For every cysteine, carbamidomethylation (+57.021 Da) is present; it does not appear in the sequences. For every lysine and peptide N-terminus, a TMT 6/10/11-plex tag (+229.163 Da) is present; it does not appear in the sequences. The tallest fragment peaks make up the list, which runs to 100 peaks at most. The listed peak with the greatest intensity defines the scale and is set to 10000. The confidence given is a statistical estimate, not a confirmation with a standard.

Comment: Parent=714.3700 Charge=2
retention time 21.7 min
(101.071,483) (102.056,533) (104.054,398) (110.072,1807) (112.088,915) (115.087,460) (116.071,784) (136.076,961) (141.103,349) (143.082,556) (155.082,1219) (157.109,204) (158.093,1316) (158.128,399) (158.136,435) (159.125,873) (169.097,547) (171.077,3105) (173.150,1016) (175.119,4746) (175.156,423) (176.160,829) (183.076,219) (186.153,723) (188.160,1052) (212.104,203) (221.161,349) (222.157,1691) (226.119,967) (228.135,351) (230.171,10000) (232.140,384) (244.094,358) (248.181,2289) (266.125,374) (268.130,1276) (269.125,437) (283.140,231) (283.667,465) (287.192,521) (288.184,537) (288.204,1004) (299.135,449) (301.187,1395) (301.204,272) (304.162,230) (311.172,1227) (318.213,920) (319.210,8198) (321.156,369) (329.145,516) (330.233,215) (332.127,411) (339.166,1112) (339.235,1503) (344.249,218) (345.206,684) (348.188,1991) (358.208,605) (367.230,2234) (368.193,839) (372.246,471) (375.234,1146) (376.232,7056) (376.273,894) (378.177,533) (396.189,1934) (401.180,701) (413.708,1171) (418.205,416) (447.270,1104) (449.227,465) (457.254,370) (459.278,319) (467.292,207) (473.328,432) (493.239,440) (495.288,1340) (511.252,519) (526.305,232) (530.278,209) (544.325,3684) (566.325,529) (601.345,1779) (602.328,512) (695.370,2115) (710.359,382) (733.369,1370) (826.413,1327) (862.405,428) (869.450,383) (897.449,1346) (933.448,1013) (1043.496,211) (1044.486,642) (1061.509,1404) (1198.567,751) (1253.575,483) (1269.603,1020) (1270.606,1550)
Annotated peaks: 175.12 [y(1)], 304.16 [y(2)], 418.21 [y(3)], 602.33 [y(5)], 733.37 [y(6)], 862.41 [y(7)], 933.45 [y(8)], 1061.51 [y(9)], 367.23 [b(1)], 495.29 [b(2)], 566.33 [b(3)], 695.37 [b(4)], 826.41 [b(5)], 413.71 [b(5)^2], 897.45 [b(6)], 449.23 [b(6)^2], 157.11 [y(1)-18], 158.09 [y(1)-17], 401.18 [y(3)-17], 1043.50 [y(9)-18], 1044.49 [y(9)-17], 339.24 [a(1)], 467.29 [a(2)], 869.45 [a(6)], 329.15 [internal QAE], 332.13 [internal AEM], 101.07 [imm(Q)], 102.06 [imm(E)], 104.05 [imm(M)], 110.07 [imm(H)], 112.09 [imm(R-17)], 230.17 [whole tag]
Call: HQAEMALNER
Conf.: 99%
Next best: none found
Modified residues: only the fixed ones
Calculated mass: 1426.7190 Da
Precursor mass error: +4.5 ppm
Matched intensity: 37%
Backbone bonds with an ion: 9 of 9
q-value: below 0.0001

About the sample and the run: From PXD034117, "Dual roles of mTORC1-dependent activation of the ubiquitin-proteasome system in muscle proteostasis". The biological material was derived from Mus musculus. Recorded for this sample: material: skeletal muscle. The enzyme used for digestion was trypsin. Tandem mass spectra were obtained on Q Exactive HF.